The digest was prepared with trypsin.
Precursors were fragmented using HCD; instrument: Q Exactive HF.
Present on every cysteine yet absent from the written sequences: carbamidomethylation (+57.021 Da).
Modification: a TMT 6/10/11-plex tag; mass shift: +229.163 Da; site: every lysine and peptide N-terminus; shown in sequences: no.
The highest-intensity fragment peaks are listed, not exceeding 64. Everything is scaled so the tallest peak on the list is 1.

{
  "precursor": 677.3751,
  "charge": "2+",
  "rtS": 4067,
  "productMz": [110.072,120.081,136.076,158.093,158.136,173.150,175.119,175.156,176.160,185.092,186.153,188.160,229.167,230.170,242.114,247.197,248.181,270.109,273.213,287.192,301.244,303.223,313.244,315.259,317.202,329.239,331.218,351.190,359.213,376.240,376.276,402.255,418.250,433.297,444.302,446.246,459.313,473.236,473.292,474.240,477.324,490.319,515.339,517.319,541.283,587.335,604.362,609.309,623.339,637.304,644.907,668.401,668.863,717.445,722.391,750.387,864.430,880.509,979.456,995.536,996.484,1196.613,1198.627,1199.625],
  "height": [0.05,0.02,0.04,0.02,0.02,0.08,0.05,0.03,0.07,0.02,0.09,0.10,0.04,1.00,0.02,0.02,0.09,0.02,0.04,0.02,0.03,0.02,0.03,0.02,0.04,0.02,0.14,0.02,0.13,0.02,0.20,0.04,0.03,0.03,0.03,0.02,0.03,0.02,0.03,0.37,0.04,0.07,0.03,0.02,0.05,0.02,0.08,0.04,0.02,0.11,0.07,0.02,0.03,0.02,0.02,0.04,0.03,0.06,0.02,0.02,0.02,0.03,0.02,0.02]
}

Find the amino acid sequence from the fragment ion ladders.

The precursor ion at m/z 677.3751 carries charge 2+, so its neutral mass is 1352.736 Da.

From the C-terminus, the y series, with water plus one proton (19.018) as its origin:
y1 376.276: +357.258 = K(+229.16)
y2 490.319: +114.043 = N
y3 604.362: +114.043 = N
y4 717.445: +113.083 = L/I
y5 880.509: +163.064 = Y
y6 995.536: +115.027 = D
Remainder from the last y ion to MH+: 358.21 = E with the terminal +229.16

b ladder, starting at 1.007 for a proton, read from the N-terminus:
b1 359.213: +358.206 = E with the terminal +229.16
b2 474.240: +115.027 = D
b3 637.304: +163.064 = Y
b4 750.387: +113.083 = L/I
b5 864.430: +114.043 = N
Going from the last b ion to the whole peptide (MH+ minus water): 471.30 = a gap that may be K(+229.16) + N (this step gives no order)

The peptide comes out as EDYLNNK, calculated mass 1352.734 Da. The masses do not tell L from I, so that choice is not read from the ladders.

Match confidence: near certain
Identified fragments: cleaved tag 230.170, b2 474.240, y1 376.276, a1 331.218, b1 359.213, b3 637.304, y3 604.362, y2 490.319, y5 880.509, b4 750.387, a3 609.309, immonium Y 136.076, b5 864.430, y2-NH3 473.292, parent-NH3(2+) 668.863, y4 717.445, a4 722.391, a2 446.246, y3-NH3 587.335, y6 995.536